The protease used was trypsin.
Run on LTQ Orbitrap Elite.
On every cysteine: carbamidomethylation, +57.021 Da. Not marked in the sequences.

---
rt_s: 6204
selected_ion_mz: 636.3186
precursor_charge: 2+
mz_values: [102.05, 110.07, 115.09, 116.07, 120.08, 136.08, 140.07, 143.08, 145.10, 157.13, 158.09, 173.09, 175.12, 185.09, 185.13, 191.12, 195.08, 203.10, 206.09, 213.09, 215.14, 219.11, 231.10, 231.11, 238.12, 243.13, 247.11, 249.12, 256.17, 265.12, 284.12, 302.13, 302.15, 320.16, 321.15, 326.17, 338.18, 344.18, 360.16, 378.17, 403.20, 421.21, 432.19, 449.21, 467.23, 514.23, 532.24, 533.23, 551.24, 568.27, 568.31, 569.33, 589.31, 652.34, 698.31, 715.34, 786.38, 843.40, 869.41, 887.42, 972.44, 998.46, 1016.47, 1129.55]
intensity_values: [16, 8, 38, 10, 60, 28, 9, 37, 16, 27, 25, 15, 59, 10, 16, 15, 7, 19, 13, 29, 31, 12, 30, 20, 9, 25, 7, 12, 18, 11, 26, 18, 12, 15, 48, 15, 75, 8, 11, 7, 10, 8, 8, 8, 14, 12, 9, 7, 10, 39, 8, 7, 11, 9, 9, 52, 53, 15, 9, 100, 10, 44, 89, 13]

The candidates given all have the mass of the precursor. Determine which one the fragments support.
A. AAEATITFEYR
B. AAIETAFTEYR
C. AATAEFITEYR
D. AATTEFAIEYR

Chosen: B (AAIETAFTEYR). Count the b and y ions that match: 6 for A, 11 for B, 6 for C and 6 for D.

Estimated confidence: high
Assigned peaks: 102.05 -> immonium E, 115.09 -> a2, 120.08 -> immonium F, 136.08 -> immonium Y, 143.08 -> b2, 145.10 -> internal TA-CO, 157.13 -> internal AI-CO, 158.09 -> y1-NH3, 173.09 -> internal TA, 175.12 -> y1, 185.13 -> internal AI, 191.12 -> internal AF-CO, 203.10 -> internal ET-CO, 213.09 -> internal ET-H2O, 215.14 -> internal IE-CO, 219.11 -> internal AF, 231.10 -> internal ET, 231.11 -> internal FT-H2O, 243.13 -> internal IE, 249.12 -> internal FT, 256.17 -> b3, 284.12 -> internal ETA-H2O, 302.13 -> internal ETA, 302.15 -> internal TAF-H2O, 320.16 -> internal TAF, 321.15 -> y2-NH3, 326.17 -> internal IET-H2O, 338.18 -> y2, 344.18 -> internal IET, 360.16 -> internal FTE-H2O, 378.17 -> internal FTE, 421.21 -> internal TAFT, 449.21 -> internal ETAF, 467.23 -> y3, 551.24 -> y4-NH3, 568.27 -> y4, 698.31 -> y5-NH3, 715.34 -> y5, 786.38 -> y6, 869.41 -> y7-H2O, 887.42 -> y7, 998.46 -> y8-H2O, 1016.47 -> y8, 1129.55 -> y9